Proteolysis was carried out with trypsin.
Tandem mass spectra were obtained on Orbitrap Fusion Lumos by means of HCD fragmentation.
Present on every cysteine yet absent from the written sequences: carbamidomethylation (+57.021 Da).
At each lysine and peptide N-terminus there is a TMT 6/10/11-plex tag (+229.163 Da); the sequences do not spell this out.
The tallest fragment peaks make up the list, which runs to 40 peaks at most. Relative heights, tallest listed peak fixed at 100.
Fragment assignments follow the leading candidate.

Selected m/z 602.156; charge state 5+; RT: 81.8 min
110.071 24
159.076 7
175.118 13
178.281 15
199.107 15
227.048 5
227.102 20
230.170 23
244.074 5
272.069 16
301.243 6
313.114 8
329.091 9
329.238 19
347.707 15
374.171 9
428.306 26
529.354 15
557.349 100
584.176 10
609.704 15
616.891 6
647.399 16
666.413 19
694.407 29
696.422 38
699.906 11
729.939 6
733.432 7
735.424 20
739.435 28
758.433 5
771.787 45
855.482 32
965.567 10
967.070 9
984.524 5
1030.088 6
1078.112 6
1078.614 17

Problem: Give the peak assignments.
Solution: 110.071 [imm. H], 175.118 [y1], 199.107 [int PE-CO], 227.102 [int PE], 230.170 [intact tag], 301.243 [a1], 329.238 [b1], 347.707 [b4(2+)], 374.171 [int PEF], 428.306 [b2], 529.354 [a3], 557.349 [b3], 609.704 [y12(3+)], 647.399 [y13(3+)], 666.413 [a4], 694.407 [b4], 696.422 [y14(3+)], 699.906 [y10(2+)], 735.424 [y11(2+)], 739.435 [y15(3+)], 758.433 [y6], 771.787 [y16(3+)], 855.482 [y7], 984.524 [y8]

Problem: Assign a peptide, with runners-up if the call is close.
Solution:
1. VVEHPEFLKAGKEPGLQVWR (very high, 99%)

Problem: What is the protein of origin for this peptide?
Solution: Gelsolin (GSN, A0A8I3P0N3, Canis lupus), residues 142 to 161.

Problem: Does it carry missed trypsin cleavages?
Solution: 2, after K9 and K12.